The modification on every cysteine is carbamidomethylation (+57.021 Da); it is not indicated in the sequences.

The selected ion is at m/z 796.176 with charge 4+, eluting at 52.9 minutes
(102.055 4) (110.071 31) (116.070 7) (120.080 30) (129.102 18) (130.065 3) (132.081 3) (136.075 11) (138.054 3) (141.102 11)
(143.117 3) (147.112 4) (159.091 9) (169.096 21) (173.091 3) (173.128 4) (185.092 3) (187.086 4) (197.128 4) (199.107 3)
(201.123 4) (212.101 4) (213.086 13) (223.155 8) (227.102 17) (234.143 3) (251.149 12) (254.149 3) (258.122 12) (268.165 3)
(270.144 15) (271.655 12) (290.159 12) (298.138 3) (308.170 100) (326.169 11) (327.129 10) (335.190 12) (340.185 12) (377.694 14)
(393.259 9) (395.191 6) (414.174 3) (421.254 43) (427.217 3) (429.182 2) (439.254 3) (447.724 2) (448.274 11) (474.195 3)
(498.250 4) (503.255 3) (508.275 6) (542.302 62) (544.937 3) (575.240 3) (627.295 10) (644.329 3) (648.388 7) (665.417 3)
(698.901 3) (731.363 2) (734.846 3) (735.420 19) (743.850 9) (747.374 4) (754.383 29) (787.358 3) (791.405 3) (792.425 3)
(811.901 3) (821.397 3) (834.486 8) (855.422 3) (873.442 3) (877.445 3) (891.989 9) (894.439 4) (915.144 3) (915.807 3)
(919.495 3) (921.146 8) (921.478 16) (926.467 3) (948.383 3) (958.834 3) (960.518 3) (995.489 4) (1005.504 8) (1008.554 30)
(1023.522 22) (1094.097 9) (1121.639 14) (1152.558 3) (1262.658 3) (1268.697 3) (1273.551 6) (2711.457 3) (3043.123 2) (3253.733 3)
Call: AVHLPNDFTPAVHASLDKFLSSVSTVLTSK
Estimated probability: 0.99
PTMs: none
Calculated monoisotopic mass: 3180.6819 Da
Matched intensity: 69%
Cleavages seen: 20 of 29
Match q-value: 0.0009
Stretches of unproven order: A1-H3, P5-D7, P10-V12, A14-S15, L16-D17, T25-V26
Interpreted peaks:
m/z 147.112: y1
m/z 234.143: y2
m/z 335.190: y3
m/z 448.274: y4
m/z 648.388: y6
m/z 735.420: y7
m/z 834.486: y8
m/z 1008.554: y10
m/z 1121.639: y11
m/z 1268.697: y12
m/z 698.901: y13^2
m/z 542.302: y15^3
m/z 891.989: y17^2
m/z 960.518: y18^2
m/z 1094.097: y21^2
m/z 921.146: y26^3
m/z 958.834: y27^3
m/z 308.170: b3
m/z 421.254: b4
m/z 747.374: b7
m/z 894.439: b8
m/z 447.724: b8^2
m/z 995.489: b9
m/z 498.250: b9^2
m/z 1262.658: b12
m/z 754.383: b21^3
m/z 129.102: y1-H2O
m/z 159.091: y3-H2O^2
m/z 290.159: b3-H2O
m/z 143.117: a2
m/z 393.259: a4
m/z 141.102: internal-PA-CO
m/z 169.096: internal-PA
m/z 173.128: internal-SL-CO
m/z 199.107: internal-TP
m/z 201.123: internal-SL
m/z 212.101: internal-PN
m/z 223.155: internal-HL-CO
m/z 251.149: internal-HL
m/z 268.165: internal-PAV
m/z 270.144: internal-TPA
m/z 327.129: internal-PND
m/z 474.195: internal-PNDF
m/z 575.240: internal-PNDFT
m/z 110.071: immonium H
m/z 120.080: immonium F
m/z 921.478: y26^3 iso1

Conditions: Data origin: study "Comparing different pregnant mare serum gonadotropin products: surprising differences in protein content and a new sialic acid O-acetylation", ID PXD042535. Sample origin: Equus caballus. Sample details: material: pregnant mare serum gonadotropin product; product: company A. Protease for the digest: trypsin. Instrument used: Q Exactive.